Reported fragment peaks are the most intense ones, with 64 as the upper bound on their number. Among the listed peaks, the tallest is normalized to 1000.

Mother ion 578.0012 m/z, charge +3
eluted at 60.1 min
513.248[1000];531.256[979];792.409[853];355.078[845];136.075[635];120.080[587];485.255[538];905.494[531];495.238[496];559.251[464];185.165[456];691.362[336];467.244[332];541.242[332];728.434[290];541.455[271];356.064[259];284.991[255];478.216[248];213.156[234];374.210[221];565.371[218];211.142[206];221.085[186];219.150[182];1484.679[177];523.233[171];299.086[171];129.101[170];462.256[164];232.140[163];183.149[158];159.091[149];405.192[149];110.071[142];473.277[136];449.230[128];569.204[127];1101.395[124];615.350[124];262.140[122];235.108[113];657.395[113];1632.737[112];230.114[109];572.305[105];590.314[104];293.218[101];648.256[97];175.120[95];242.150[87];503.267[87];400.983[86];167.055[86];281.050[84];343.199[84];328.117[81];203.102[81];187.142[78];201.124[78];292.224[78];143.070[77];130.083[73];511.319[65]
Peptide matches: {"LVAAPLYVITTQSLDK": "confident, 99%"}
Mods: none
Chemical formula: C80H134N18O24
Calculated mass: 1730.9818 Da
Share of listed intensity explained: 29%
Cleavages seen: 8 of 15
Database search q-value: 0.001
Residues whose order the peaks leave open: L1-L6, S13-L14, D15-K16
Identified fragments:
ion	m/z
y1-H2O	129.101
immonium Y	136.075
a2	185.165
internal VAA	242.150
y2	262.140
internal PLY	374.210
y4	462.256
internal PLYV	473.277
b6	565.371
y5-H2O	572.305
y5	590.314
y6	691.362
b7	728.434
y7	792.409
y8	905.494

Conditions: Digestion was done with trypsin.